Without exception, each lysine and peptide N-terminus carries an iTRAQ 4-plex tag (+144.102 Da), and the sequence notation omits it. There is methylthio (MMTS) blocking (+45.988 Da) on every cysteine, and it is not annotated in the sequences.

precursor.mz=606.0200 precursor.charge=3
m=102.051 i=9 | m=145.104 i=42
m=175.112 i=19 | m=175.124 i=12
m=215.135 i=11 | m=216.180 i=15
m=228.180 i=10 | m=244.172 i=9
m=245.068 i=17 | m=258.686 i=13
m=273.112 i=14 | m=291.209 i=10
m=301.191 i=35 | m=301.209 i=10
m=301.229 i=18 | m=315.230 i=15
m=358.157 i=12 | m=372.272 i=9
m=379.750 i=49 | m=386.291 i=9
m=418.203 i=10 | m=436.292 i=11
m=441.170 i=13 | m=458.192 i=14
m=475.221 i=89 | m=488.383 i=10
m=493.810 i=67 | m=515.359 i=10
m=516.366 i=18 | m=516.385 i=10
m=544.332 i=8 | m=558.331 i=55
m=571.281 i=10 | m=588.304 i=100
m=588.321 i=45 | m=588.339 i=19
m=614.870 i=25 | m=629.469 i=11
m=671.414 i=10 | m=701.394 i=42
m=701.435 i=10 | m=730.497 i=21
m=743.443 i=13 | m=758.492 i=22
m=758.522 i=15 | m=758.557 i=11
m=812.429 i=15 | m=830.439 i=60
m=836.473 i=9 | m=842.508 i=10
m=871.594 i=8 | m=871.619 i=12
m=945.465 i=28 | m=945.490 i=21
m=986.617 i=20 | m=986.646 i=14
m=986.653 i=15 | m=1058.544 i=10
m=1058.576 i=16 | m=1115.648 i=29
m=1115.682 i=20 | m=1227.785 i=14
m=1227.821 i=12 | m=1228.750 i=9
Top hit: VKLEIDEIIGQDR
Confidence: near certain
Next best: nothing close
Molecular formula: C74[13C]6H138N20[15N]2O25; Monoisotopic mass: 1815.0345 Da; Precursor error: +2.0 ppm; Bonds covered: 9 of 12; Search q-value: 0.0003; Order not fixed by the main ion series: V1-K2, Q11-R13
Identified fragments:
216.180	a1
315.230	b3^2
379.750	b4^2
418.203	y3
436.292	b5^2
458.192	y4-17
475.221	y4
488.383	a2
493.810	b6^2
516.366	b2
558.331	b7^2
571.281	y5-17
588.304	y5
614.870	b8^2
629.469	b3
671.414	b9^2
701.394	y6
758.492	b4
812.429	y7-18
830.439	y7
871.594	b5
945.465	y8
986.617	b6
1058.544	y9
1115.648	b7
1228.750	b8

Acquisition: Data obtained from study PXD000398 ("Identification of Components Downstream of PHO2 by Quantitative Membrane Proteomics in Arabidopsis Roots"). Sample origin: Arabidopsis thaliana. Experimental condition: material: root; fraction: SCX fraction 48. The digestion used trypsin. The measurements were made on TripleTOF 5600.